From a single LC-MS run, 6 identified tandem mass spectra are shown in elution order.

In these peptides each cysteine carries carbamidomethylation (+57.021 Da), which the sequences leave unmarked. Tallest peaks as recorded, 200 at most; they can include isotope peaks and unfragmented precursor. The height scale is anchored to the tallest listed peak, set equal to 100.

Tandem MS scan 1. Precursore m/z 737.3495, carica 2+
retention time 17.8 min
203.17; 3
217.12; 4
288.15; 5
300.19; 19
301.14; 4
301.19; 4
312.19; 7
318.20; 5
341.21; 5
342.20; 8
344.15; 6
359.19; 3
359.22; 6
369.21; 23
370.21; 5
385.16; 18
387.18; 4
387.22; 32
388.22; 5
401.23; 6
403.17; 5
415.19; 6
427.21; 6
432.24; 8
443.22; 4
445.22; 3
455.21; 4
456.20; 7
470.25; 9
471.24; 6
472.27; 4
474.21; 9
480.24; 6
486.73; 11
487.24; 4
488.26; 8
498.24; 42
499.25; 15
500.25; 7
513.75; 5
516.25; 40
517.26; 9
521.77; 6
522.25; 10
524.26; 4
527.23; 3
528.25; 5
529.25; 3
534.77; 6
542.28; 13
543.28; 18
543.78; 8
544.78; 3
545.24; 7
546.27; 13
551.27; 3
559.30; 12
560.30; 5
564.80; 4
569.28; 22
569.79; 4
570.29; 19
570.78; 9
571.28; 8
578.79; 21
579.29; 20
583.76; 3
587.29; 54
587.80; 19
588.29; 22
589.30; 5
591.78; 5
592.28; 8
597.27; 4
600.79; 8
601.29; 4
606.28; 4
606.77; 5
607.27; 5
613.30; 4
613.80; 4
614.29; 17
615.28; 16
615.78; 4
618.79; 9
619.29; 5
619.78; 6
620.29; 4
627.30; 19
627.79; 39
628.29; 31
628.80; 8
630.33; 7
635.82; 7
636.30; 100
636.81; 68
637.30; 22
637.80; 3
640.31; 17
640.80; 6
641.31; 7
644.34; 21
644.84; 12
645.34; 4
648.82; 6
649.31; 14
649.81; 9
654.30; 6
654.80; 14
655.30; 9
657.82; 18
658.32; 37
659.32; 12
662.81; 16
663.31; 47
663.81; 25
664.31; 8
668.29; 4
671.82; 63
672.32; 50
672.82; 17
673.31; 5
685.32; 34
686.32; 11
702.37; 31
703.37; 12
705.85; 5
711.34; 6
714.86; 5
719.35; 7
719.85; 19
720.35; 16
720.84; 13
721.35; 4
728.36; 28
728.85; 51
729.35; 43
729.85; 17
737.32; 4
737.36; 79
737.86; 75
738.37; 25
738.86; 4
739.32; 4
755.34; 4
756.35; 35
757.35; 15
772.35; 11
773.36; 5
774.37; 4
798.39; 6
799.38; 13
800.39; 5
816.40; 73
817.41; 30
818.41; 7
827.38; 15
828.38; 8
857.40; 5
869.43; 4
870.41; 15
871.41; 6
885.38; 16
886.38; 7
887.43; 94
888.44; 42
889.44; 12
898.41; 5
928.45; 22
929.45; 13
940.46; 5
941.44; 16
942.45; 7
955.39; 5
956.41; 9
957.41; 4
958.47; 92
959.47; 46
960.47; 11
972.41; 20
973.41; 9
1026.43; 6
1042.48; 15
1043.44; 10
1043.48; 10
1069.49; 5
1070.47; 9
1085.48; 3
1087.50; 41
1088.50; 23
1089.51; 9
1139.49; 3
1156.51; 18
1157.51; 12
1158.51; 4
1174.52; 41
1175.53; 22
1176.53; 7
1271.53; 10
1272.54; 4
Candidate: ADLSEAANRNNDAL
Confidence in the match: 0.99
Not ruled out: none close
Mods: none
Mass error: -0.7 ppm
Peak labels: 636.30 = b12++; 887.43 = y8+; 958.47 = y9+; 816.40 = y7+; 671.82 = b13++; 587.29 = b6+; 959.47 = y9+ 13C; 888.44 = y8+ 13C; 498.24 = b5-H2O+; 1174.52 = y11+; 1087.50 = y10+; 516.25 = b5+; 658.32 = b7+; 387.22 = b4+; 702.37 = y6+; 817.41 = y7+ 13C; 728.36 = precursor-H2O++; 1088.50 = y10+ 13C; 369.21 = b4-H2O+; 569.28 = b6-H2O+; 1175.53 = y11+ 13C; 928.45 = b9+; 644.34 = y12++; 300.19 = b3+; 587.80 = y11++; 1156.51 = b11+; 640.31 = b7-H2O+; 941.44 = y9-NH3+; 1042.48 = b10+; 499.25 = b5-H2O+ 13C; 870.41 = y8-NH3+; 929.45 = b9+ 13C; 799.38 = y7-NH3+; 546.27 = y5+; 659.32 = b7+ 13C; 559.30 = a6+; 703.37 = y6+ 13C; 772.35 = b8+; 1271.53 = b12+; 1043.44 = b10+ 13C; 517.26 = b5+ 13C; 1070.47 = y10-NH3+; 432.24 = y4+; 488.26 = a5+; 942.45 = y9-NH3+ 13C; 415.19 = y4-NH3+; 359.22 = a4+; 871.41 = y8-NH3+ 13C; 798.39 = y7-H2O+; 528.25 = y5-H2O+; 1069.49 = y10-H2O+; 940.46 = y9-H2O+; 370.21 = b4-H2O+ 13C; 388.22 = b4+ 13C; 773.36 = b8+ 13C; 318.20 = y3+; 800.39 = y7-NH3+ 13C; 1272.54 = b12+ 13C; 869.43 = y8-H2O+; 755.34 = b8-NH3+; 1139.49 = b11-NH3+; 203.17 = y2+

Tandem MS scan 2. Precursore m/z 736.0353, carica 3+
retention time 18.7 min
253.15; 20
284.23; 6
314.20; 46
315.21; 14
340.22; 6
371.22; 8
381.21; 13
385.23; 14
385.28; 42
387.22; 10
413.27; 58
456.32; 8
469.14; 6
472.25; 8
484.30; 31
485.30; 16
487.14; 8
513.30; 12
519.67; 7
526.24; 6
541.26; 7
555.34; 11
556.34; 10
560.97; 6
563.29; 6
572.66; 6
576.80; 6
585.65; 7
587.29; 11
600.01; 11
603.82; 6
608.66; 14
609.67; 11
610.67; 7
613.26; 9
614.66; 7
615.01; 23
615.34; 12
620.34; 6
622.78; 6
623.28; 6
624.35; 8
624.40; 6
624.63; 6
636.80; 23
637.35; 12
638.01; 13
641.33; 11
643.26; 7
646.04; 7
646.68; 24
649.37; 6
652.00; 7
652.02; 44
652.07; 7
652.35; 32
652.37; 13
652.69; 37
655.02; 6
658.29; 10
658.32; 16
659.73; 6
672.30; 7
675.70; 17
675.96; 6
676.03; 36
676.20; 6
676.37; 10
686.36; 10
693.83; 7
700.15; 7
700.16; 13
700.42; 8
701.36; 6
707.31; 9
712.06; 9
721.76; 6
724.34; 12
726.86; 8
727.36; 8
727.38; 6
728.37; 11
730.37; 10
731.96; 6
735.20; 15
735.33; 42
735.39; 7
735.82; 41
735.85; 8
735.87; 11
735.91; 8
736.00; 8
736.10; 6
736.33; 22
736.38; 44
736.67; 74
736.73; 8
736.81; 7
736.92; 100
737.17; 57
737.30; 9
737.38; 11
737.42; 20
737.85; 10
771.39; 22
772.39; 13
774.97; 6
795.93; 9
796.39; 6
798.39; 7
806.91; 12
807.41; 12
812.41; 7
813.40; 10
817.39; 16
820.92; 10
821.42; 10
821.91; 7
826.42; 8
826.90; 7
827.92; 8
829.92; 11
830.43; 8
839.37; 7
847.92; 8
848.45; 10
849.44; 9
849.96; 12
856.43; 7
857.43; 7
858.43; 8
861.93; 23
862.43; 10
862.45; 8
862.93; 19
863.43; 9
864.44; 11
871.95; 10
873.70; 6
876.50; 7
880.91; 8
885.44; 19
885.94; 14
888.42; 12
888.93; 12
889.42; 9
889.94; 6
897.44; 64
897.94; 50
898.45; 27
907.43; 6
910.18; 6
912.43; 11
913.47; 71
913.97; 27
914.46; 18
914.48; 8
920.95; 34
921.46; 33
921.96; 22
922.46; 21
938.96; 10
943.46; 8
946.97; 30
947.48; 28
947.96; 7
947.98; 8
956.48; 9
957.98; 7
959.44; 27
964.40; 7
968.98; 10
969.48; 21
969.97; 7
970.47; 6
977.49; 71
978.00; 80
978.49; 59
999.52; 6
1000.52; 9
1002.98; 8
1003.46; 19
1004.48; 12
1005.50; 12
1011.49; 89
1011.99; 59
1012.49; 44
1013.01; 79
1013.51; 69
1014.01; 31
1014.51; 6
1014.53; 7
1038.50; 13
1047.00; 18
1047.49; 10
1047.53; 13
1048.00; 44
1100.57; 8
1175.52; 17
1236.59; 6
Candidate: LAEVAAGDDKKGIVDQSQQAY
Confidence in the match: 0.99
Not ruled out: none close
Mods: none
Mass error: -3.3 ppm
Peak labels: 1011.49 = y19++; 978.00 = b19++; 1013.01 = b20++; 913.47 = b18++; 897.44 = y17++; 413.27 = b4+; 314.20 = b3+; 652.35 = b19+++; 484.30 = b5+; 946.97 = y18++; 861.93 = y16++; 253.15 = y2+; 1047.00 = y20++; 381.21 = y3+; 724.34 = y6+; 555.34 = b6+; 826.42 = y15++; 727.36 = b8+; 839.37 = y7+; 1236.59 = y11+

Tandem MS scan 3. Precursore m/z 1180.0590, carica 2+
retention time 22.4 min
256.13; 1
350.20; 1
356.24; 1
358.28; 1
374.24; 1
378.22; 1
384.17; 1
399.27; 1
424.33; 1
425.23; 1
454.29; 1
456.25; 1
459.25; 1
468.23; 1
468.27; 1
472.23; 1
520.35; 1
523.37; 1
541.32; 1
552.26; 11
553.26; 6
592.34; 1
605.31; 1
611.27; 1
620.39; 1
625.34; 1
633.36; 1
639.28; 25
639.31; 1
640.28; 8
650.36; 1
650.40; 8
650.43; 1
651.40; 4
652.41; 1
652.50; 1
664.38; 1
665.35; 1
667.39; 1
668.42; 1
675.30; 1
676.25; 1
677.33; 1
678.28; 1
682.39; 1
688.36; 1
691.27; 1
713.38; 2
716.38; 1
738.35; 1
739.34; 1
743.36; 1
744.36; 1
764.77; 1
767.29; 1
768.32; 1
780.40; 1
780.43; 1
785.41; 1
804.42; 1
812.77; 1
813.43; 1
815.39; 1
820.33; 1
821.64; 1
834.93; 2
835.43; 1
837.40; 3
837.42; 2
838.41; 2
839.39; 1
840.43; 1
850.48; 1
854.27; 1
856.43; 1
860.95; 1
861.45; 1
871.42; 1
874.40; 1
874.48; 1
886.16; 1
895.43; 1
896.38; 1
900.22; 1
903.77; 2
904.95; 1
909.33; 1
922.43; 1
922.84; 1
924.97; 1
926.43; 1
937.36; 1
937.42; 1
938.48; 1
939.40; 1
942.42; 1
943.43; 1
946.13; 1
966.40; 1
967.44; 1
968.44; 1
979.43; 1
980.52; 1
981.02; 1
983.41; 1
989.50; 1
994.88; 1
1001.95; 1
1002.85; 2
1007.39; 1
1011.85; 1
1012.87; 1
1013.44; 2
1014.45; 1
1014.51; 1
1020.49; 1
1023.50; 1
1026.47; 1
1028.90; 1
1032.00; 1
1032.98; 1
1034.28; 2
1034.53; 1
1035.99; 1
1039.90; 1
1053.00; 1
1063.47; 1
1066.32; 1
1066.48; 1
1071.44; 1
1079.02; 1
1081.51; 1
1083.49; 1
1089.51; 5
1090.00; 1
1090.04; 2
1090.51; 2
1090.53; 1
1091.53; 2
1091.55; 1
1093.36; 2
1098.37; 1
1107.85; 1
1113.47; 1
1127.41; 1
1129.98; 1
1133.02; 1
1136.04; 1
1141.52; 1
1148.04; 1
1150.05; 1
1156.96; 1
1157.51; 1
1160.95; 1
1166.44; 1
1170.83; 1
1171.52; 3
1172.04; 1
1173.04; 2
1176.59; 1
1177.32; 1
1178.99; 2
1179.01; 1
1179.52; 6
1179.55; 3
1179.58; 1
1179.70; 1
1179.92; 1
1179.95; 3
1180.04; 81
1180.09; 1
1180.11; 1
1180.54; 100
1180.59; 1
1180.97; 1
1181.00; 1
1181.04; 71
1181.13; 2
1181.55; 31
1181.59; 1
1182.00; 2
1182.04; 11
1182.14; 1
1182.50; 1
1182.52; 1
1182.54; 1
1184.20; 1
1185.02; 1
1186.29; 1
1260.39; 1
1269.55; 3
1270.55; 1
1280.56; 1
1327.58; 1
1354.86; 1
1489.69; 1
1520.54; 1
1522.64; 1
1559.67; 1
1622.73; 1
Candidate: AQRQEEEAAQQGPVVVSPASDY
Confidence in the match: 0.90
Not ruled out: none close
Mods: none
Mass error: -2.3 ppm
Peak labels: 639.28 = y6+; 552.26 = y5+; 1089.51 = b21++; 837.40 = y8+; 1269.55 = b11+; 1090.51 = y11+; 1013.44 = b9+; 738.35 = y7+; 942.42 = b8+; 1270.55 = b11+ 13C; 456.25 = a4+; 356.24 = b3+; 943.43 = b8+ 13C; 1014.45 = b9+ 13C; 1522.64 = b14+; 1141.52 = b10+; 384.17 = y3+; 871.42 = b7+

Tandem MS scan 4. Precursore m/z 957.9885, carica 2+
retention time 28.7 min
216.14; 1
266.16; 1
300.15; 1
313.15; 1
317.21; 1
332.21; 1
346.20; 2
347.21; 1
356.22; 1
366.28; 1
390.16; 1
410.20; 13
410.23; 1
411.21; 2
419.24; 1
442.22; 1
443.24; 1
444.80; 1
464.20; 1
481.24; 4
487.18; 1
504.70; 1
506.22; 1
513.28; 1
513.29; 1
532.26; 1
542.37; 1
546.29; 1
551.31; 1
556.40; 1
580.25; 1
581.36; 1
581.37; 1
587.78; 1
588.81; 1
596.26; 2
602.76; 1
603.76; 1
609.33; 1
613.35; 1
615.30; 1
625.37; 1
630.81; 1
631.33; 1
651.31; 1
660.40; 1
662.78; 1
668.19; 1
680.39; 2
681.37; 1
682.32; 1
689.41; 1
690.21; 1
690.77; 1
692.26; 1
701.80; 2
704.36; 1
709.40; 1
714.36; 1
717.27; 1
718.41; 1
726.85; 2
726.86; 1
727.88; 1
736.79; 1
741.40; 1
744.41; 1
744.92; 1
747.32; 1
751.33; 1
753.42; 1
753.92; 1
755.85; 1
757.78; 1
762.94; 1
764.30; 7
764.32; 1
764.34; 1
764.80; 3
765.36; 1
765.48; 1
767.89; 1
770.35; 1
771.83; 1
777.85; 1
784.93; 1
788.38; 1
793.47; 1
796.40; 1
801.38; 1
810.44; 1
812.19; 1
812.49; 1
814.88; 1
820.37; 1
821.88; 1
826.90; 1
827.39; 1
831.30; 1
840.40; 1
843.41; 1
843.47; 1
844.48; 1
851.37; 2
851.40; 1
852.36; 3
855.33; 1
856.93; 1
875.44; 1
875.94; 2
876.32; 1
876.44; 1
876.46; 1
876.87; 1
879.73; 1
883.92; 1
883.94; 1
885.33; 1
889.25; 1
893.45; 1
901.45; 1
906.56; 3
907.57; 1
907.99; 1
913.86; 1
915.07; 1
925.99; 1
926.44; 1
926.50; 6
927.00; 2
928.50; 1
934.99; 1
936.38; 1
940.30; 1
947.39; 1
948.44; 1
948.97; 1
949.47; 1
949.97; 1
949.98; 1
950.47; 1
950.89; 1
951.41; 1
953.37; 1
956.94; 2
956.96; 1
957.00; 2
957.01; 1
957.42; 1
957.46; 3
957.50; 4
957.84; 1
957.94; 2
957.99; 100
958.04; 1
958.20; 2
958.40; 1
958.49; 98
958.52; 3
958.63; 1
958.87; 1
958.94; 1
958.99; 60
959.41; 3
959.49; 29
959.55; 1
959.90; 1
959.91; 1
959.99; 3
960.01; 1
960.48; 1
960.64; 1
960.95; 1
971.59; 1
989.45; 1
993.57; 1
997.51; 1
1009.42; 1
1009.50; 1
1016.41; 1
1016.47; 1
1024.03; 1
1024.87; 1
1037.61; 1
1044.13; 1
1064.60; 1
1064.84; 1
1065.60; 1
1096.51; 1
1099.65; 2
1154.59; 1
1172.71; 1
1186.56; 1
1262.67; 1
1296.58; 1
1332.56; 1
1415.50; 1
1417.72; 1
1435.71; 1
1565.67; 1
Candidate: [-17.0265]-QGGAKRVIISAPSADAPM[+15.9949]F
Confidence in the match: 0.99
Not ruled out: none close
Mods: cyclisation to pyroglutamate on the N-terminus and oxidation on M18
Mass error: -2.3 ppm
Peak labels: 410.20 = y3+; 481.24 = y4+; 906.56 = b9+; 851.37 = y8+; 596.26 = y5+; 680.39 = b7+; 1009.42 = y10+; 907.57 = b9+ 13C; 793.47 = b8+; 681.37 = b7+ 13C; 1064.60 = b11+; 313.15 = y2+; 993.57 = b10+; 1417.72 = b15-NH3+

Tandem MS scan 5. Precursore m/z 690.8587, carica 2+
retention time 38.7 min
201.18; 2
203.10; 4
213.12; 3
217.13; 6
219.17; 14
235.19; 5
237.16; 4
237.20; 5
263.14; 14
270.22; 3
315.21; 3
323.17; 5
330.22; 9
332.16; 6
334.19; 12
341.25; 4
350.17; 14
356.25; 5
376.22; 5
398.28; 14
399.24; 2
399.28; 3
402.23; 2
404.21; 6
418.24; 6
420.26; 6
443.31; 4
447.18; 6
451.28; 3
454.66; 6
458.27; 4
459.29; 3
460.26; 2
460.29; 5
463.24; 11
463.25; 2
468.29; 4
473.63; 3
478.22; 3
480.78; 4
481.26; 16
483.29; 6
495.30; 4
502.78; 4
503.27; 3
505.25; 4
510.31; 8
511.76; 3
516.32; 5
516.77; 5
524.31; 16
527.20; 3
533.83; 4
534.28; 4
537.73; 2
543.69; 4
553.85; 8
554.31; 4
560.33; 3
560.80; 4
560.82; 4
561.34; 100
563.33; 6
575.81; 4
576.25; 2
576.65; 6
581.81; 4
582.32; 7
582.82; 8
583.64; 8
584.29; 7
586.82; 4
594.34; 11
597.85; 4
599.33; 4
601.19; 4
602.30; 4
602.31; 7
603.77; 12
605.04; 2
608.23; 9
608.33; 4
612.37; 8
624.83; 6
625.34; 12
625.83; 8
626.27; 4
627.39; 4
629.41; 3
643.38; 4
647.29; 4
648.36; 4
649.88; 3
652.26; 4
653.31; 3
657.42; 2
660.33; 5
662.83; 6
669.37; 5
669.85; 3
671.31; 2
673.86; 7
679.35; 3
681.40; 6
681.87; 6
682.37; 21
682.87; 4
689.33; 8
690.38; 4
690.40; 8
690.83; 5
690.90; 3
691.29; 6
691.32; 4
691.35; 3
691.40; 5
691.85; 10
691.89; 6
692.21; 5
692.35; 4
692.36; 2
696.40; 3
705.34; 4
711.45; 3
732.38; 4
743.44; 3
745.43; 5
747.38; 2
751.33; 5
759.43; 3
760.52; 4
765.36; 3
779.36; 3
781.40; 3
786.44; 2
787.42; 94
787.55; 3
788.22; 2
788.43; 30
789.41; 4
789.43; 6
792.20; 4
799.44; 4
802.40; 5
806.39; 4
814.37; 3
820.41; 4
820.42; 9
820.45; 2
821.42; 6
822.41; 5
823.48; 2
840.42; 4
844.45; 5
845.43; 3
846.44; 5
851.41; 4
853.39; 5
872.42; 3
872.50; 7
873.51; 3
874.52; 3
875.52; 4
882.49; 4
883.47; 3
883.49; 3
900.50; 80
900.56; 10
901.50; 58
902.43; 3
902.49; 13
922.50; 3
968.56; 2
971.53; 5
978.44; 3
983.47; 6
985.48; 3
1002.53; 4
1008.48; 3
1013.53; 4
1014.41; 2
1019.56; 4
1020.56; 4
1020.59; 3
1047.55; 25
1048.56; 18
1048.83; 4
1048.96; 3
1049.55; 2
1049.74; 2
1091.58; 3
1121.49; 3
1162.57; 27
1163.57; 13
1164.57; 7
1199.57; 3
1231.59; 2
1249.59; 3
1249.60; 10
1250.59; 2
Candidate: RLQYPELFDSL
Confidence in the match: 0.99
Not ruled out: none close
Mods: none
Mass error: -4.1 ppm
Peak labels: 561.34 = b4+; 787.42 = b6+; 900.50 = b7+; 1162.57 = b9+; 1047.55 = b8+; 1048.56 = b8+ 13C; 524.31 = b8++; 481.26 = y4+; 398.28 = b3+; 219.17 = y2+; 1163.57 = b9+ 13C; 625.34 = b10++; 334.19 = y3+; 594.34 = y5+; 463.24 = y4-H2O+; 1249.60 = b10+; 820.42 = y7+; 983.47 = y8+; 802.40 = y7-H2O+; 882.49 = b7-H2O+; 705.34 = y6-H2O+; 270.22 = b2+; 1231.59 = b10-H2O+; 1250.59 = b10+ 13C; 399.24 = b3+ 13C

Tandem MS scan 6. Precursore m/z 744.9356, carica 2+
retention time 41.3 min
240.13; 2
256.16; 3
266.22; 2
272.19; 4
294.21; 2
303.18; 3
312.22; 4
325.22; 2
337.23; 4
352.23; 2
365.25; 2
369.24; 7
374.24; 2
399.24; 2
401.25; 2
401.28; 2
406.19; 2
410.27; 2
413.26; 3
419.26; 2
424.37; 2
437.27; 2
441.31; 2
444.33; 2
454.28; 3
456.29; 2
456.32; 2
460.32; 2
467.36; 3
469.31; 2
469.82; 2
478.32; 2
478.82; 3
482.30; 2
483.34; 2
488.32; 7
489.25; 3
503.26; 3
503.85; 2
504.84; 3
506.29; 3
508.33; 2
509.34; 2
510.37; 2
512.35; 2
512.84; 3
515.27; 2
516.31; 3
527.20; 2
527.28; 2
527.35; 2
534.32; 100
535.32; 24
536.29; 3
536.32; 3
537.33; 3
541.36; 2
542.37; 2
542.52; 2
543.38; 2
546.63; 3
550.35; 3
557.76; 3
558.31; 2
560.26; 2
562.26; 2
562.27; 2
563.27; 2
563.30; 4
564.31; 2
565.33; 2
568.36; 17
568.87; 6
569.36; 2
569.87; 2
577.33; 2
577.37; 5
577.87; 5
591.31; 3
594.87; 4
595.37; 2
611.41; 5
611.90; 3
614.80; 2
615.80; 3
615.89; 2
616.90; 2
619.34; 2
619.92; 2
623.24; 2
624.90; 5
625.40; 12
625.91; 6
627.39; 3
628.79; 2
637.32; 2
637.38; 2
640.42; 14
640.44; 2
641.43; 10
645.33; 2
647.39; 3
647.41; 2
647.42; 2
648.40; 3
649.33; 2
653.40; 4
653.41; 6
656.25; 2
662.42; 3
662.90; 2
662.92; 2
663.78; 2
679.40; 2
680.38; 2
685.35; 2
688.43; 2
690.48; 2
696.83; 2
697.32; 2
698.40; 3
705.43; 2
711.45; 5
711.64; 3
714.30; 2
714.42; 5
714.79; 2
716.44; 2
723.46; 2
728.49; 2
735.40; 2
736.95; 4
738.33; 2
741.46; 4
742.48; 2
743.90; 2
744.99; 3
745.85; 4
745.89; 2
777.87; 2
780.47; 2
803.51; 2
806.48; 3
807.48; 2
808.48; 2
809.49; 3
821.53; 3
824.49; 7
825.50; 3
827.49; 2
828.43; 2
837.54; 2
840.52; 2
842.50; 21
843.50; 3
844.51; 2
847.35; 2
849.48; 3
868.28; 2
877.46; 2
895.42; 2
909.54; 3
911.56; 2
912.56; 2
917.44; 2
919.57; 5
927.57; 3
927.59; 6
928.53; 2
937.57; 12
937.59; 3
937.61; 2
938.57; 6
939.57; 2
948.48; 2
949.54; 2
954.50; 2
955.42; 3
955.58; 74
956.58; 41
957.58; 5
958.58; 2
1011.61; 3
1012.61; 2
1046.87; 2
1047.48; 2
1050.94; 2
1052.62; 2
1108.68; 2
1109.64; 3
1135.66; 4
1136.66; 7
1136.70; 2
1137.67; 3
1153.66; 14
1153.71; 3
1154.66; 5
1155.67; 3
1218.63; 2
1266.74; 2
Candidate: KLGEIVTTIPTIGF
Confidence in the match: 0.99
Not ruled out: none close
Mods: none
Mass error: -2.2 ppm
Peak labels: 534.32 = y5+; 955.58 = b9+; 956.58 = b9+ 13C; 535.32 = y5+ 13C; 842.50 = b8+; 568.36 = b11-H2O++; 1153.66 = b11+; 640.42 = b6+; 937.57 = b9-H2O+; 824.49 = b8-H2O+; 1136.66 = b11-NH3+; 741.46 = b7+; 1135.66 = b11-H2O+; 516.31 = y5-H2O+; 843.50 = b8+ 13C; 849.48 = y8+; 647.39 = y6+; 541.36 = b5+; 742.48 = b7+ 13C

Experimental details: In terms of species, the sample is from Homo sapiens. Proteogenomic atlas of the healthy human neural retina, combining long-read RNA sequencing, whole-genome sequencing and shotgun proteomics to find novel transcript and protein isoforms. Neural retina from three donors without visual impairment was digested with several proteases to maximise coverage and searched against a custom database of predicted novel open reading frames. Enzyme used for proteolysis: chymotrypsin. Instrument: timsTOF Pro 2. Fragment m/z values are accurate only to about 0.5.